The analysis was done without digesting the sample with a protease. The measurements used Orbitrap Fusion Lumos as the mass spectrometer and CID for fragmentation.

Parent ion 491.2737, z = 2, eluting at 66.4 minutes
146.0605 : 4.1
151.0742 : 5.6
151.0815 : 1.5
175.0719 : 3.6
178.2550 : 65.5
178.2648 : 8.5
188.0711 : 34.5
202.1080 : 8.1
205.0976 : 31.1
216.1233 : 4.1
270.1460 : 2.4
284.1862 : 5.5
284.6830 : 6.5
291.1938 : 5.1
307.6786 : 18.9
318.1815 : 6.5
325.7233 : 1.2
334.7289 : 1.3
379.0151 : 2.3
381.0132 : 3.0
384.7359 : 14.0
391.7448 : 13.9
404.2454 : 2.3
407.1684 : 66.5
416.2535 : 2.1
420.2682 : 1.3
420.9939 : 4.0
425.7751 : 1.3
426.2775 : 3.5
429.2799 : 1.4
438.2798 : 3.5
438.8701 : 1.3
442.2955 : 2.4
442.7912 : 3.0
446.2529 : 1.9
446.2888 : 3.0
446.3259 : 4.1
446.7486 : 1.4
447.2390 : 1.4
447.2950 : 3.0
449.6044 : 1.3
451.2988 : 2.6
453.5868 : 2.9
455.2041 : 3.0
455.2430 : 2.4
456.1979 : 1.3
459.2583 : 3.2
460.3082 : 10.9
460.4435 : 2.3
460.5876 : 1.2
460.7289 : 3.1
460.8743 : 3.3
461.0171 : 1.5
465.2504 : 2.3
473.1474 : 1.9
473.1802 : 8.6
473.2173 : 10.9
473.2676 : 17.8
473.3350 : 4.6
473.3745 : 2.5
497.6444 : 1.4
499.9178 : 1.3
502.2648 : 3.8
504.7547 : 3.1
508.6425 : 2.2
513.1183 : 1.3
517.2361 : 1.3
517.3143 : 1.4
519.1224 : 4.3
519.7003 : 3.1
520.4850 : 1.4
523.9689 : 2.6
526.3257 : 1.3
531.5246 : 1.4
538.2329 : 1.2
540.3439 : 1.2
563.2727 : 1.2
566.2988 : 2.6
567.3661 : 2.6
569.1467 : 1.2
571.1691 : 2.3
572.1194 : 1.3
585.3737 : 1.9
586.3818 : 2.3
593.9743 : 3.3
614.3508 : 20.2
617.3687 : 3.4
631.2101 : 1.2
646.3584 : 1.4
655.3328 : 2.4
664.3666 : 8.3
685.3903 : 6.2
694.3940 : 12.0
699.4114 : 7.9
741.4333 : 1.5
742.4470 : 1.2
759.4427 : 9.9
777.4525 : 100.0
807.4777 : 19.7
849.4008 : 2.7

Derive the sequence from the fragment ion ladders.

Charge 2+ and m/z 491.2737 put the neutral mass of the precursor at 980.533 Da.

With water plus a proton (19.018) as the starting point, the y ladder from the C-terminus reads:
y1 205.0976: +186.0798 = W
y2 318.1815: +113.0839 = L/I
y3 465.2504: +147.0689 = F
y4 566.2988: +101.0484 = T
y5 694.3940: +128.0952 = K
y6 807.4777: +113.0837 = L/I
Gap from the last y ion to MH+: 174.06 = a gap, perhaps A + C, or S + S

With a proton (1.007) as the starting point, the b ladder from the N-terminus reads:
b2 175.0719: +174.0646 = a gap, perhaps A + C, or S + S
b4 416.2535: +241.1816 = a gap, perhaps K + L/I
b6 664.3666: +248.1131 = a gap, perhaps F + T
b7 777.4525: +113.0859 = L/I
From the final b ion to the full peptide (MH+, water subtracted): 186.08 = W

Sequence with mass gaps: [gap 174.0646]LKTFLW. Leu and Ile weigh the same, so both are written L.

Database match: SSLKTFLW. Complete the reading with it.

174.0646: SS, 174.064 by calculation
Total: 980.533 Da calculated, 980.533 Da from the precursor.

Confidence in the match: very high, 99%
Matched peaks: 777.45 [b7]; 205.10 [y1]; 807.48 [y6]; 694.39 [y5]; 759.44 [b7-18]; 664.37 [b6]; 318.18 [y2]; 175.07 [b2]; 566.30 [y4]; 270.15 [b3-18]; 404.25 [y6^2+]; 465.25 [y3]; 416.25 [b4]; 646.36 [b6-18]; 447.24 [y3-18]